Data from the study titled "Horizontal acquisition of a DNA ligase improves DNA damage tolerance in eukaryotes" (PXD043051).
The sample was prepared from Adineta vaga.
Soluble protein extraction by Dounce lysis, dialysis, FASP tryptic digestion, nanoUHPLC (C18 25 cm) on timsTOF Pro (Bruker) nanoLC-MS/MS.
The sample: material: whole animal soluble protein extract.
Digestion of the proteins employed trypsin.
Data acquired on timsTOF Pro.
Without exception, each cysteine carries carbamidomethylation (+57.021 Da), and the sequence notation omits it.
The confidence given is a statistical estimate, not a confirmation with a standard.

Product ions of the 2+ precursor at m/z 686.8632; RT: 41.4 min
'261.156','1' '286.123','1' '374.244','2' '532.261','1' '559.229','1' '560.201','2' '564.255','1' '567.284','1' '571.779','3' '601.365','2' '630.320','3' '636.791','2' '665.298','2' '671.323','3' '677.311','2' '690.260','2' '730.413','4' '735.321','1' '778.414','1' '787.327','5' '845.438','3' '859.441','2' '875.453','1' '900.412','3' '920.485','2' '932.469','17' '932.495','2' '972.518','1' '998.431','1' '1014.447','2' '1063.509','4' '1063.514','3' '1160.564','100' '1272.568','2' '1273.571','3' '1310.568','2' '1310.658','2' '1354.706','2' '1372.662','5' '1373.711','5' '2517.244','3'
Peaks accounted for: 261.156 is y2 +NK, 374.244 is y3 +L, 601.365 is y5 +QV, 730.413 is y6 +E, 845.438 is y7 +D, 932.469 is y8 +S, 1063.509 is y9 +M, 532.261 is y9(2+), 1160.564 is y10 +P, 630.320 is y11(2+) +V, 900.412 is b8, 571.779 is y10-H2O(2+), 560.201 is internal PMSDE
Match: IVPMSDEQVLNK
ID confidence: almost certain, 99%
Modifications: none
Formula: C59H101N15O20S
Matched intensity: 71%
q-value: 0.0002
Observed mass: 1371.712 Da
Residues whose order the peaks leave open: N11-K12